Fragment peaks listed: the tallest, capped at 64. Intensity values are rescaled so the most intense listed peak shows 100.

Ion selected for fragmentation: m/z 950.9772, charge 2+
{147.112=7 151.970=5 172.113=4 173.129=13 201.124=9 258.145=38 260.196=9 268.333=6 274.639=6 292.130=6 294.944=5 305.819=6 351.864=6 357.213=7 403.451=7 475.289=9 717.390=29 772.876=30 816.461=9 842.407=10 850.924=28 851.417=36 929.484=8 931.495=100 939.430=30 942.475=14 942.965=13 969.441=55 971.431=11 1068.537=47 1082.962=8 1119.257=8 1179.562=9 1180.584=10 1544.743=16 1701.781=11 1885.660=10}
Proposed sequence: SIGVGQYQHDVNQSQLK
Match probability: 99%
PTMs: none; Chemical formula: C81H129N25O28; Backbone bonds with an ion: 10 of 16; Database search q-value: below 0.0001; From protein: RNA-binding transcriptional accessory protein (B9G79_13785, A0A1Z3NAR8); Order not fixed by the main ion series: S1-I2, G5-Q8, N12-Q13, S14-Q15
Labelled peaks: 147.112 -> y1, 173.129 -> a2, 201.124 -> b2, 258.145 -> b3, 260.196 -> y2, 292.130 -> internal QY, 357.213 -> b4, 475.289 -> y4, 717.390 -> y6, 772.876 -> y13^2+, 816.461 -> y7, 842.407 -> y15-NH3^2+, 850.924 -> y15^2+, 931.495 -> y8, 942.475 -> p-NH3^2+, 1068.537 -> y9, 1179.562 -> y10-NH3, 1544.743 -> y13

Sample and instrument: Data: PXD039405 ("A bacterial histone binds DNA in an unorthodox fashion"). Enzyme: trypsin. Fragment ions were generated by HCD.